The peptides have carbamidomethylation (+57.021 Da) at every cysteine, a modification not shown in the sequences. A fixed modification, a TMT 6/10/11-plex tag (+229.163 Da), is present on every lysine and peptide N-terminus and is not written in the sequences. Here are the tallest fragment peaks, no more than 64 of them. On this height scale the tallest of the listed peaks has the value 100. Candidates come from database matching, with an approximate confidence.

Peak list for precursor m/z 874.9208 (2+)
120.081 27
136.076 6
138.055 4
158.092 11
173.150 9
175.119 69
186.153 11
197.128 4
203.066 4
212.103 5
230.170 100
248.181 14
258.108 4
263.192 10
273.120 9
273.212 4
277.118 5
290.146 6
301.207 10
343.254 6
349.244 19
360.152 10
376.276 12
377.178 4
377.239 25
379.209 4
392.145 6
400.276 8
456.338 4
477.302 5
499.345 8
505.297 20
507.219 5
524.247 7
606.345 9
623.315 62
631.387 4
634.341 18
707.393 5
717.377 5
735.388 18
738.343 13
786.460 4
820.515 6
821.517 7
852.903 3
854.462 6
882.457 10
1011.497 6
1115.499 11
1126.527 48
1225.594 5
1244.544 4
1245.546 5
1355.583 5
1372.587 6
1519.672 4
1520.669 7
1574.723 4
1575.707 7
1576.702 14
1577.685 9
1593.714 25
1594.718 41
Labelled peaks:
y1	175.119
y2	290.146
y3	377.178
y4	524.247
y5	623.315
y6	738.343
y9	1115.499
y10	1244.544
b1	377.239
b2	505.297
b3	634.341
b4	735.388
b5	882.457
b6	1011.497
b7	1126.527
b8	1225.594
b11	1574.723
y1-NH3	158.092
y2-NH3	273.120
y3-NH3	360.152
y4-NH3	507.219
y11-NH3	1355.583
b4-H2O	717.377
a1	349.244
a2	477.302
a3	606.345
a4	707.393
a5	854.462
int. SD	203.066
int. QE	258.108
int. FE	277.118
int. FED	392.145
imm(F)	120.081
tag ion	230.170
y10 isotope	1245.546
Interpretation: FQETFEDVFSDR
Confidence: 0.99
PTMs: only the fixed ones
Elemental formula: C76[13C]4H114N17[15N]O26
Intensity explained: 69%
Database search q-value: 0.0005
Taxon: Homo sapiens
Precursor neutral mass: 1747.827 Da
Order not fixed by the main ion series: none

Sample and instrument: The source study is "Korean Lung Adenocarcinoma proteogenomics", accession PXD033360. Source species: Homo sapiens. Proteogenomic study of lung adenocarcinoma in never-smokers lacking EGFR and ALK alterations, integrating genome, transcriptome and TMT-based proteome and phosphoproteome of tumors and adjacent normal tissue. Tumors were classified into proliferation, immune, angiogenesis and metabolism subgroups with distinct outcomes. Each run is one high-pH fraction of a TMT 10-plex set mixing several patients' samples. Sample details: material: lung tissue; clinical group: never-smoker lung adenocarcinoma without EGFR or ALK alteration; extract: tryptic peptides, high-pH reversed-phase fraction, global proteome; fraction: 7. Digest: trypsin. Instrument: Q Exactive (fragmentation by HCD).